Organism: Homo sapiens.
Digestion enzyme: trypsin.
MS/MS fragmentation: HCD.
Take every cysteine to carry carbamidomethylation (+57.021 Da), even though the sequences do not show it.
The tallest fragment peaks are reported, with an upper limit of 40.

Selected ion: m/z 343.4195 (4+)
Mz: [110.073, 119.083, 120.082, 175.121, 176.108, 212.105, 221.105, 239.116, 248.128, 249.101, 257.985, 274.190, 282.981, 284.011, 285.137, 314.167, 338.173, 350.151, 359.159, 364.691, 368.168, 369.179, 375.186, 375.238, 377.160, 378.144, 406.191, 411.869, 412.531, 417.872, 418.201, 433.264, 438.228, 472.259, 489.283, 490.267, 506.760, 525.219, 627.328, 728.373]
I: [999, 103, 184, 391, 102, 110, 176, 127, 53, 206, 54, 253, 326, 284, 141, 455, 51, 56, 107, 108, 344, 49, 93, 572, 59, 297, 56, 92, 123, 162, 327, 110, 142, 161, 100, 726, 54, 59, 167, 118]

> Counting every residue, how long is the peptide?
11 residues in total.

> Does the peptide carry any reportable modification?
Reportable modification: yes; deamidation on N8.

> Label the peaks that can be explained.
- y1 +R, 175.121
- y2 +V, 274.190
- y3 +T, 375.238
- y4 +N[+0.9840], 490.267
- y5 +H, 627.328
- y5++, 314.167
- y6 +T, 728.373
- y6++, 364.691
- y7++ +F, 438.228
- y8++ +H, 506.760
- y8+++, 338.173
- b3 +TQE, 359.159
- y4-H2O, 472.259
- b2-H2O, 212.105
- TH-H2O internal, 221.105
- TH internal, 239.116
- HF internal, 285.137
- imm. H, 110.073
- imm. F, 120.082

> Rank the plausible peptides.
#1 TQEHFTHN[+0.9840]TVR: 99%

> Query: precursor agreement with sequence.
From the calculated m/z, 343.4166, an error of +8.3 ppm follows.

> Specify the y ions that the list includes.
y1, y2, y3, y4, y5, y6, y7 and y8.

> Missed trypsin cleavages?
There are none.